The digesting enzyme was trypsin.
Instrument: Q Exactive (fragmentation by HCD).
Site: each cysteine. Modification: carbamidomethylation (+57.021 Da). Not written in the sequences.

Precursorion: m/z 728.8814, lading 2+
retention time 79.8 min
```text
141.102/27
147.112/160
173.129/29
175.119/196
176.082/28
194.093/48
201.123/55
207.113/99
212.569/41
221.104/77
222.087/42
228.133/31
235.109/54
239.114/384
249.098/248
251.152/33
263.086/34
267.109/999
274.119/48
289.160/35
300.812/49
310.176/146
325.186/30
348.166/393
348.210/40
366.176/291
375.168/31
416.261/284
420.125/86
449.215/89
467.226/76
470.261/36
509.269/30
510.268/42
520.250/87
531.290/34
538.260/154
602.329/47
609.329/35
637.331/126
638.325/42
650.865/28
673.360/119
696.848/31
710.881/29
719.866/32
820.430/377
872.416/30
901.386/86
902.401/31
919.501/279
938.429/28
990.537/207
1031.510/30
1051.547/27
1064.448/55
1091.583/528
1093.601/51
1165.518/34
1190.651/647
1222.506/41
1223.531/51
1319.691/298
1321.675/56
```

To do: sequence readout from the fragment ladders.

Precursor neutral mass is 1455.748 Da (m/z 728.8814, charge state 2+).

y ions: C-terminus first, starting mass water plus a proton (19.018):
y1 175.119: +156.101 = R
y? 416.261: +241.142 = a gap that fits L/I + Q (order open)
y? 531.290: +115.029 = D
y? 602.329: +71.039 = A
y? 673.360: +71.031 = A
y? 820.430: +147.070 = F
y? 919.501: +99.071 = V
y? 990.537: +71.036 = A
y? 1091.583: +101.046 = T
y? 1190.651: +99.068 = V
y? 1319.691: +129.040 = E
What is left from the last y ion to MH+: 137.06 = H

b series, reading in from the N-terminus, initial value a proton (1.007):
b2 267.109: +266.102 = a gap that fits E + H (order open)
b3 366.176: +99.067 = V
b4 467.226: +101.050 = T
b5 538.260: +71.034 = A
b6 637.331: +99.071 = V

These steps get as far as HEVTAVFAAD<241.142>R, leaving the gaps open.

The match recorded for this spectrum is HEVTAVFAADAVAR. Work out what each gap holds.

The gap of 241.142 is AVA, calculated 241.143.
Total: 1455.747 Da calculated, 1455.748 Da from the precursor.

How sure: very strong, 99%
Interpreted peaks:
173.13  internal VT-CO
175.12  y1
201.12  internal VT
239.11  a2
249.10  b2-H2O
267.11  b2
348.17  b3-H2O
366.18  b3
416.26  y4
449.22  b4-H2O
467.23  b4
510.27  a5
520.25  b5-H2O
531.29  y5
538.26  b5
602.33  y6
637.33  b6
673.36  y7
820.43  y8
919.50  y9
990.54  y10
1091.58  y11
1190.65  y12
1319.69  y13